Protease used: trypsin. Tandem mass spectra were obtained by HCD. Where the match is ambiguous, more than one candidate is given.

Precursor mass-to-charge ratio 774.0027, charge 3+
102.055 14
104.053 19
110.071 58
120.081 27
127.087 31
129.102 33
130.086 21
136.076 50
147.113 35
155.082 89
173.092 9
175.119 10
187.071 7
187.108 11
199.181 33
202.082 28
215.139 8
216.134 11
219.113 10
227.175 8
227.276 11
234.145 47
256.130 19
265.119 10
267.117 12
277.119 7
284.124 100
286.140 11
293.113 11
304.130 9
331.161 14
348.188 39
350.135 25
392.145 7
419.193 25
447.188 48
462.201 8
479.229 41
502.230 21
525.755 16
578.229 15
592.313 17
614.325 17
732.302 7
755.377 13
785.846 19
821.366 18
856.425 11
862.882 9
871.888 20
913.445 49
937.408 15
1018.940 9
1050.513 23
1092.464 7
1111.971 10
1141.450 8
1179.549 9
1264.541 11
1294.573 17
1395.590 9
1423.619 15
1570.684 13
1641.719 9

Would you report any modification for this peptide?
Nope.

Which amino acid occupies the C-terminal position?
K = lysine.

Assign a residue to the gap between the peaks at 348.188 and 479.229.
Gap 131.041: methionine (M), residue mass 131.040.

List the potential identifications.
1) PGEYMTAFEDEHGTYIMNSK, 99%

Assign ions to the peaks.
102.055: imm(E)
104.053: imm(M)
110.071: imm(H)
120.081: imm(F)
127.087: a2
129.102: y1-H2O
130.086: y1-NH3
136.076: imm(Y)
147.113: y1
155.082: b2
173.092: int TA
187.071: int GE
202.082: int NS
216.134: y2-H2O
219.113: int AF
234.145: y2
256.130: a3
265.119: int TY
277.119: int FE
284.124: b3
293.113: int EY
304.130: int MTA
331.161: y3-NH3
348.188: y3
350.135: int GEY
392.145: int FED
419.193: a4
447.188: b4
462.201: y4-NH3
479.229: y4
525.755: y9^2
578.229: b5
592.313: y5
732.302: b7-H2O
755.377: y6
785.846: y13^2
821.366: y14^2
856.425: y7
862.882: y15-H2O^2
871.888: y15^2
913.445: y8
937.408: y16^2
1018.940: y17^2
1050.513: y9
1111.971: y19^2
1141.450: b10
1179.549: y10
1294.573: y11
1423.619: y12
1570.684: y13
1641.719: y14

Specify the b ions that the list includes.
b2, b3, b4, b5 and b10.

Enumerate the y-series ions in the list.
y1, y2, y3, y4, y5, y6, y7, y8, y9, y10, y11, y12, y13, y14, y15, y16, y17 and y19.

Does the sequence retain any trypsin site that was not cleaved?
None were missed.